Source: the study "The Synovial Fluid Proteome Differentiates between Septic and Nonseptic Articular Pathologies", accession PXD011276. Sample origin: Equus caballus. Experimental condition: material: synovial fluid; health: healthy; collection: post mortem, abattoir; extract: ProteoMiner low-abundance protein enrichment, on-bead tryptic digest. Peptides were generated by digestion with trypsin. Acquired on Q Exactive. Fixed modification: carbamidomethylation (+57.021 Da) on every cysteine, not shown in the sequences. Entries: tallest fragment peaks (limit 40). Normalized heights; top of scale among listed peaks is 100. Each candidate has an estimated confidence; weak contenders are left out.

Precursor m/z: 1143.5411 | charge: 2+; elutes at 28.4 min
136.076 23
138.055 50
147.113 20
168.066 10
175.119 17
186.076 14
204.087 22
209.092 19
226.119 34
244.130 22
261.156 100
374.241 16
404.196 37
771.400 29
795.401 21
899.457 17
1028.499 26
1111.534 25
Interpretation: AVSDRELQEM(ox)STQGSNYINK - high
Mods: oxidation on M10 | Mass error: +3.6 ppm | Explained intensity: 60% | Bonds covered: 8 of 19 | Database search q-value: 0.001 | Measured neutral mass: 2285.068 Da | Residues whose order the peaks leave open: A1-L7, S11-Q13, G14-Y17
Annotated peaks: imm. Y (136.08), y1 (147.11), y2-NH3 (244.13), y2 (261.16), y3 (374.24), b7 (771.40), y7 (795.40), b8 (899.46), b9 (1028.50), y10 (1111.53)